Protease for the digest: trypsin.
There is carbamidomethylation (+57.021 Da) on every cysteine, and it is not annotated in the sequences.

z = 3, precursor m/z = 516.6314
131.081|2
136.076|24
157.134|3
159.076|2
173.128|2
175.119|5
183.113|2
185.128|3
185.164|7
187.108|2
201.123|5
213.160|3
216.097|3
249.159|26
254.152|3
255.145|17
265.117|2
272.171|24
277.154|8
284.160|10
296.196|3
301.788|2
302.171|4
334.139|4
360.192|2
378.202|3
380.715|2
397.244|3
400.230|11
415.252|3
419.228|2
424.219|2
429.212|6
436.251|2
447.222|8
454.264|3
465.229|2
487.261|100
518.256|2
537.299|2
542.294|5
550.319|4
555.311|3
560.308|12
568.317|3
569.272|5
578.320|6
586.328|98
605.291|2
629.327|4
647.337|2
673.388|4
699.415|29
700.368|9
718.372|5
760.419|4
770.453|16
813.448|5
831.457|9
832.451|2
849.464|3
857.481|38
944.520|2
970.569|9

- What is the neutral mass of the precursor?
  1546.872 Da, obtained as 3 × (m/z − 1.00728).

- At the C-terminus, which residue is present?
  Arginine (R)

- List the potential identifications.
  - LYTSIISALVSQPR, probability 0.99

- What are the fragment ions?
    175.119 y1
  272.171 y2
  400.230 y3
  487.261 y4
  586.328 y5
  699.415 y6
  770.453 y7
  857.481 y8
  970.569 y9
  277.154 b2
  378.202 b3
  465.229 b4
  578.320 b5
  849.464 b8
  255.145 y2-NH3
  568.317 y5-H2O
  360.192 b3-H2O
  447.222 b4-H2O
  560.308 b5-H2O
  673.388 b6-H2O
  760.419 b7-H2O
  831.457 b8-H2O
  249.159 a2
  550.319 a5
  131.081 int. SA-CO
  157.134 int. AL-CO
  159.076 int. SA
  173.128 int. SI-CO
  183.113 int. SI-H2O
  185.128 int. AL
  185.164 int. LV-CO
  187.108 int. VS
  201.123 int. SI
  213.160 int. LV
  216.097 int. SQ
  265.117 int. YT
  284.160 int. TSI-H2O
  302.171 int. TSI
  415.252 int. TSII
  136.076 Imm-Y

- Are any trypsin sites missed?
  Missed sites: 0.

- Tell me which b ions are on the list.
  b2, b3, b4, b5 and b8.

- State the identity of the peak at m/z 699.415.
  Peak at m/z 699.415, assigned y6: the last 6 residues (LVSQPR), charge 1+.

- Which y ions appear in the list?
  y1, y2, y3, y4, y5, y6, y7, y8 and y9.